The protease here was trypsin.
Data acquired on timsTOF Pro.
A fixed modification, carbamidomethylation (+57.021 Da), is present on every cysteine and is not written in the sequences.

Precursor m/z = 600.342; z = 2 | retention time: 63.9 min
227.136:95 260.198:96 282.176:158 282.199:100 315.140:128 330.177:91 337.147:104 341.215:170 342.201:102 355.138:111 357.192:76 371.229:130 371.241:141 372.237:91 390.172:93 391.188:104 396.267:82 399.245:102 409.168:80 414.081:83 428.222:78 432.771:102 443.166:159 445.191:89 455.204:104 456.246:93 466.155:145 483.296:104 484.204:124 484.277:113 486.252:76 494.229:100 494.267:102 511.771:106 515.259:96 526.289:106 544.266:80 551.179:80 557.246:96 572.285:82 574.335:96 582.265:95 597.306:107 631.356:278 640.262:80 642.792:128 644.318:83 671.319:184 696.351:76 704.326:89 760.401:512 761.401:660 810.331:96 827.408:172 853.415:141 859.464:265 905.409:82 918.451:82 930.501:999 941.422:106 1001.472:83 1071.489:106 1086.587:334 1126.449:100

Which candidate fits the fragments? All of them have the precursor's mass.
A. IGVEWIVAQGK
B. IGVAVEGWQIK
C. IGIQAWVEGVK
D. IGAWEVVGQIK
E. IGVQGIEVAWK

B = IGVAVEGWQIK.

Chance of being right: 99%
Matched peaks:
  260.198 y2
  341.215 b4
  371.229 y3-NH3
  574.335 y4
  631.356 y5
  760.401 y6
  859.464 y7
  930.501 y8
  1086.587 y10